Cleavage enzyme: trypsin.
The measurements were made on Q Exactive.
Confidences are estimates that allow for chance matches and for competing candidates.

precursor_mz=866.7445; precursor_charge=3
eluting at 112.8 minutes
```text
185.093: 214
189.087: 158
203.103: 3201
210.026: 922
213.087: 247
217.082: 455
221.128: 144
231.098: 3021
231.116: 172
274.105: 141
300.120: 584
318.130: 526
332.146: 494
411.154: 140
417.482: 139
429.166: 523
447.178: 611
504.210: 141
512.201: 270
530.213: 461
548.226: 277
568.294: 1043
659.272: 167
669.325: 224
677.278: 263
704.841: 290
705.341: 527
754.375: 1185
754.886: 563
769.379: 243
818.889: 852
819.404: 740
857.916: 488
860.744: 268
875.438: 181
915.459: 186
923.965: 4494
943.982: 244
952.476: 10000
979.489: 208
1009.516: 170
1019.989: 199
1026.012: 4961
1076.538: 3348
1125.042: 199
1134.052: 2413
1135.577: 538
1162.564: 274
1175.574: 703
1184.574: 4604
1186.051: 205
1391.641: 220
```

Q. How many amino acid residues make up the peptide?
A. It contains 23 residues.

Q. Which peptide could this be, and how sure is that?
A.
- TETDTFGPIEVASDRYWGAQAQR (99%)

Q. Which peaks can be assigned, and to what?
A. 952.48 y17^2 | 1026.01 y18^2 | 1184.57 y21^2 | 923.97 y16^2 | 1076.54 y19^2 | 203.10 a2 | 231.10 b2 | 1134.05 y20^2 | 754.38 y13^2 | 568.29 y9^2 | 818.89 y14^2 | 1175.57 y21-18^2 | 447.18 b4 | 300.12 int. TDT-18 | 1135.58 y9 | 318.13 int. TDT | 429.17 b4-18 | 332.15 b3 | 530.21 b5-18 | 217.08 int. TD | 704.84 y12^2 | 548.23 b5 | 860.74 precursor-18^3 | 677.28 b6-18 | 213.09 b2-18 | 669.33 y11^2 | 1391.64 y12-17 | 979.49 y8 | 1125.04 y20-18^2 | 915.46 y16-17^2 | 875.44 y15^2 | 189.09 int. TD-28 | 274.11 int. ASD

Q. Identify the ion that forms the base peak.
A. m/z 952.476: y17^2, the last 17 residues (GPIEVASDRYWGAQAQR), charge 2+.

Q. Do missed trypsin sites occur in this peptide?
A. 1: after R15.

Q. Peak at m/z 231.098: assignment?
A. m/z 231.098 is identified as b2, representing the first 2 residues (TE), charge 1+.